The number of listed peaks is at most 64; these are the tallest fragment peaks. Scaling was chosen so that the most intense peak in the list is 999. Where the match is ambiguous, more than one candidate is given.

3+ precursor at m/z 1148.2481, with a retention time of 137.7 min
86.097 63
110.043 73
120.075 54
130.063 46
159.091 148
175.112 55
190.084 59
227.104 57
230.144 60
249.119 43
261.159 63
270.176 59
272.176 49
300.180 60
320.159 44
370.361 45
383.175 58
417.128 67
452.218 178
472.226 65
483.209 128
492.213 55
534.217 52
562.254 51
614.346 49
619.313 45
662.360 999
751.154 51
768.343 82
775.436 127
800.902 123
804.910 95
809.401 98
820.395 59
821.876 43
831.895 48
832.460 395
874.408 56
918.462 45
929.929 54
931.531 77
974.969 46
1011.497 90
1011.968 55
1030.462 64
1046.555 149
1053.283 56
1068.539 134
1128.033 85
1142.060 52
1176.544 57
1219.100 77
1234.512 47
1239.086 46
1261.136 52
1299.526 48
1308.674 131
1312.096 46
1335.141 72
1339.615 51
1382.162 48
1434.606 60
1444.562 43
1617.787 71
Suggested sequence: VLDFLSFHPESMLTFAWLFDDVGIPINYR (confidence 0.90)
Mods: none | Elemental formula: C165H236N36O43S | Matched intensity: 48% | Cleavages seen: 10 of 28 | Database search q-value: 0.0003 | Protein match: Catalase (A0A6G8IRL7) | Measured neutral mass: 3441.722 Da
Annotated peaks: 662.360 y5, 832.460 y7, 452.218 y3, 1046.555 y9, 159.091 imm W, 1308.674 y11, 775.436 y6, 809.401 b14(2+), 1011.497 b17(2+), 931.531 y8, 1617.787 b14, 261.159 int(FL), 86.097 imm L/I, 1382.162 b24-18(2+), 918.462 b16(2+), 320.159 int(TFA)

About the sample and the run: The sample was prepared from Morus alba. Experimental condition: material: suspension culture cells; extract: total protein, phenol extraction, tryptic digest. enzyme=trypsin. Fragmentation was carried out by CID, with 6550 iFunnel Q-TOF LC/MS as the instrument.